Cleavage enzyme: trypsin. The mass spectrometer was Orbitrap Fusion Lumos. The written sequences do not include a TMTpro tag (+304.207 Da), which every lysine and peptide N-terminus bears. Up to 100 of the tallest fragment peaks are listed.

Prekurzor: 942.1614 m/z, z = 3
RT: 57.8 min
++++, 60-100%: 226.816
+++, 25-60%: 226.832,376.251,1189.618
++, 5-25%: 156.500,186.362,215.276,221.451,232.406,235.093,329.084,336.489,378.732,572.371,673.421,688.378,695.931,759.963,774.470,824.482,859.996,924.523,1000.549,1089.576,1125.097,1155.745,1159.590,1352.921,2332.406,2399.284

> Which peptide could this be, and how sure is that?
APVTTPSKQEAEQSDAEVISE
Probability correct: 99%

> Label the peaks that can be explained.
235.093 → y2
376.251 → b1
572.371 → b3
673.421 → b4
695.931 → b8++
759.963 → b9++
774.470 → b5
824.482 → b10++
859.996 → b11++
924.523 → b12++
1089.576 → b15++
1125.097 → b16++
1189.618 → b17++

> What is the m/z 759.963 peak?
m/z 759.963 is due to b9++, that is, the first 9 residues (APVTTPSKQ), charge 2+.